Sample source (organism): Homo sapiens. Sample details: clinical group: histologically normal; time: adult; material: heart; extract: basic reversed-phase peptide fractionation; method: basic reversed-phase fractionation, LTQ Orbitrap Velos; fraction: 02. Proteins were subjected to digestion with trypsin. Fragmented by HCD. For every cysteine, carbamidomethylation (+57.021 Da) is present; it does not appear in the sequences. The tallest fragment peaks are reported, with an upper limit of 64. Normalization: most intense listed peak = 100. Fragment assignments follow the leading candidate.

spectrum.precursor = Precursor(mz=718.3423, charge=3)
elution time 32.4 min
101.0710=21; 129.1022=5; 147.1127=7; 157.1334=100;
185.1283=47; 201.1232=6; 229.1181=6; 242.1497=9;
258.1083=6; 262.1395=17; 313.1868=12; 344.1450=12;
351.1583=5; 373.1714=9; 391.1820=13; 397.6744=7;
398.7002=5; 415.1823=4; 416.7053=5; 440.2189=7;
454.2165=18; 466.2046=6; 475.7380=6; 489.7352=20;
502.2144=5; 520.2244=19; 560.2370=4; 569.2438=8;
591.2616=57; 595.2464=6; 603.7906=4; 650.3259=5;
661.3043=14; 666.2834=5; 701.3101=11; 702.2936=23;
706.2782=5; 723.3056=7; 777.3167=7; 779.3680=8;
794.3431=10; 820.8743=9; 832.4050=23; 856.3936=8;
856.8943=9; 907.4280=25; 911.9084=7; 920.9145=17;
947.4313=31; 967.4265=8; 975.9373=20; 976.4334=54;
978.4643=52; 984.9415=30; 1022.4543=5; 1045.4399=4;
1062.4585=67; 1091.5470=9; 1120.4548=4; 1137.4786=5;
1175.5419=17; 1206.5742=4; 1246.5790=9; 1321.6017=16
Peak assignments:
- immonium Q, 101.0710
- y1-H2O, 129.1022
- y1, 147.1127
- a2, 157.1334
- b2, 185.1283
- internal LD-CO, 201.1232
- internal LD, 229.1181
- internal LQ, 242.1497
- internal QE, 258.1083
- y2, 262.1395
- b3, 313.1868
- internal LDD, 344.1450
- y6-H2O++, 351.1583
- y3-H2O, 373.1714
- y3, 391.1820
- internal ALDD, 415.1823
- y7++, 416.7053
- b8++, 454.2165
- internal QEAH, 466.2046
- b9++, 489.7352
- y4-H2O, 502.2144
- y4, 520.2244
- y5, 591.2616
- b11++, 603.7906
- b6, 650.3259
- b12++, 661.3043
- y6-H2O, 701.3101
- y6-NH3, 702.2936
- b7, 779.3680
- y14++, 820.8743
- y7, 832.4050
- y15++, 856.3936
- y15++ M+1, 856.8943
- b8, 907.4280
- y16-H2O++, 911.9084
- y16++, 920.9145
- y8, 947.4313
- y17-H2O++, 975.9373
- y17-NH3++, 976.4334
- b9, 978.4643
- y17++, 984.9415
- y9-NH3, 1045.4399
- y9, 1062.4585
- b10, 1091.5470
- y10, 1175.5419
- b11, 1206.5742
- y11, 1246.5790
- b12, 1321.6017
Putative peptide: ALQEAHQ[Deamidated]QALDDLQAEEDK
Certainty: very likely, 95%
Formula: C89H141N25O37; Explained intensity: 90%; Precursor neutral mass: 2152.005 Da